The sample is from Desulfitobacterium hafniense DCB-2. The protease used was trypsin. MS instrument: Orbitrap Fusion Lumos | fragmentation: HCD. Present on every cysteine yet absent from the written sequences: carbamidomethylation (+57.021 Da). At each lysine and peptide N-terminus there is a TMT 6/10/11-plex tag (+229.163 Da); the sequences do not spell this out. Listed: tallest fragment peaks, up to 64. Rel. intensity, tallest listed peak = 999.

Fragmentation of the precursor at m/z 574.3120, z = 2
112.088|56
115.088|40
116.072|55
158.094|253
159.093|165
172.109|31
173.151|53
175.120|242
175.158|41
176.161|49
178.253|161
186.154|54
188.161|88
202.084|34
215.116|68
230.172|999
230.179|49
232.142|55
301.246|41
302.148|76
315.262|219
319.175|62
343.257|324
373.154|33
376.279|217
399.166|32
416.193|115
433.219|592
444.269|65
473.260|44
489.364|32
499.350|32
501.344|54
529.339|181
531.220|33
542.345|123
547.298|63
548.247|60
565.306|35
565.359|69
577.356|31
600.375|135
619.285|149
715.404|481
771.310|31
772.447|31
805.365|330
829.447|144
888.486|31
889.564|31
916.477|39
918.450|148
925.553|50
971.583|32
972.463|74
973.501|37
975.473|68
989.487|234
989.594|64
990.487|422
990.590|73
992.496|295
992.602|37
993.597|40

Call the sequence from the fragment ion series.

The precursor, m/z 574.3120 with charge state 2+, has neutral mass 1146.609 Da.

y series, C-terminal end first, starting from the mass of water plus a proton (19.018):
y1 175.120: +156.102 = R
y2 232.142: +57.022 = G
y3 319.175: +87.033 = S
y4 433.219: +114.044 = N
y5 548.247: +115.028 = D
y6 619.285: +71.038 = A
y7 805.365: +186.080 = W
How far from the last y ion to MH+? 342.25 = L/I with the terminal +229.16

The b ladder begins at 1.007 (a proton) and is read from the N-terminus:
b1 343.257: +342.250 = L/I with the terminal +229.16
b2 529.339: +186.082 = W
b3 600.375: +71.036 = A
b4 715.404: +115.029 = D
b5 829.447: +114.043 = N
b6 916.477: +87.030 = S
b7 973.501: +57.024 = G
Final b -> MH+ less water: 156.11 = R

With a calculated mass of 1146.598 Da, LWADNSGR is the matched peptide. The masses do not tell L from I, so that choice is not read from the ladders.

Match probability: 99%
What each peak is: y1 +R = 175.12, y2 +G = 232.14, y3 +S = 319.18, y4 +N = 433.22, y5 +D = 548.25, y6 +A = 619.29, y7 +W = 805.37, b1 +L = 343.26, b2 +W = 529.34, b3 +A = 600.38, b4 +D = 715.40, b5 +N = 829.45, b6 +S = 916.48, b7 +G = 973.50, y1-NH3 = 158.09, y2-NH3 = 215.12, y3-NH3 = 302.15, y4-NH3 = 416.19, y5-NH3 = 531.22, a1 = 315.26, a2 = 501.34, a6 = 888.49, precursor-H2O++ = 565.31, NS internal = 202.08, WAD internal = 373.15, immonium R-NH3 = 112.09, immonium W = 159.09, cleaved tag = 230.17